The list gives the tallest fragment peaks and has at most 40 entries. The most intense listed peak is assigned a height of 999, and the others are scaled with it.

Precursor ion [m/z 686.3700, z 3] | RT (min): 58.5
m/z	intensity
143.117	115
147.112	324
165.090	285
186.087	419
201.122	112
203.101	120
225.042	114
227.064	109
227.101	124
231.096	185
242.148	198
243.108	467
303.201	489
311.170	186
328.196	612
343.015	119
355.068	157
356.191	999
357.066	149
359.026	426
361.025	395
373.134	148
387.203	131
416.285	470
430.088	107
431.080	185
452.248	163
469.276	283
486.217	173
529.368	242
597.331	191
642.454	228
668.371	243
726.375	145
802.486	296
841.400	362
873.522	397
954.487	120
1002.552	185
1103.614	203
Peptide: [Carbamidomethyl]-AGGILQEDITEAC[Carbamidomethyl]LILGVK (75%)
Marked peaks:
y1	147.112
y3	303.201
y4	416.285
y5	529.368
y6	642.454
y7	802.486
y8	873.522
y9	1002.552
y10	1103.614
b2	186.087
b3	243.108
b4	356.191
b5	469.276
b6	597.331
b7	726.375
b8	841.400
b9	954.487
a4	328.196
int(TE-28)	203.101
int(TE)	231.096
int(LQ)	242.148
int(QED)	373.134
int(C[Carbamidomethyl]LI)	387.203
int(LQED)	486.217

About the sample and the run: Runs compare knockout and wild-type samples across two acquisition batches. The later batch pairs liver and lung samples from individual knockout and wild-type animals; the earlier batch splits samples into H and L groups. The digest was prepared with trypsin. Dissociation method: HCD.